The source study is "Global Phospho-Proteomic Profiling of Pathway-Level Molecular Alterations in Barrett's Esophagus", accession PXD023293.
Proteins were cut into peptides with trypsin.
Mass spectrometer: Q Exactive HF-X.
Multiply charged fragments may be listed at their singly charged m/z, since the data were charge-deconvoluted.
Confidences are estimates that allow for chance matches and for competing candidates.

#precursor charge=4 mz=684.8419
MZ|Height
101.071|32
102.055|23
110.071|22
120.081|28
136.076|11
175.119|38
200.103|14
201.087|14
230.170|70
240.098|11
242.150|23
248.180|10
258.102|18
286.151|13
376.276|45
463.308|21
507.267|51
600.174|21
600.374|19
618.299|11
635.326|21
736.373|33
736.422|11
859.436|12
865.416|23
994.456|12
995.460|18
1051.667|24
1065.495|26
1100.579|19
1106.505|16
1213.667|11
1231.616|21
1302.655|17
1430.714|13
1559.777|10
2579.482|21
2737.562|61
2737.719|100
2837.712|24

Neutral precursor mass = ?
2735.338 Da, which is the difference m/z − 1.00728 multiplied by 4.

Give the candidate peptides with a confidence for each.
LQEDK[TMT6plex]EQMAQQLAEETQGFQR
Match probability: 99%
Alternatives: none

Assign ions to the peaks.
Q immonium at 101.071; E immonium at 102.055; F immonium at 120.081; y1 at 175.119; whole tag at 230.170; b2 at 242.150; y2-NH3 at 286.151; y4 at 507.267; y5-NH3 at 618.299; y5 at 635.326; y6 at 736.373; y7 at 865.416; y8 at 994.456; y9 at 1065.495; b7 at 1100.579; b8 at 1231.616; b9 at 1302.655; b10 at 1430.714

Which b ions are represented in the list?
b2, b7, b8, b9 and b10.

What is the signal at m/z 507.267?
Peak at m/z 507.267, assigned y4: the last 4 residues (GFQR), charge 1+.

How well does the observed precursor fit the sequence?
Error -0.1 ppm vs. calculated m/z 684.8420.

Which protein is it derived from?
Plectin (PLEC, Q15149), residues 2483 to 2503.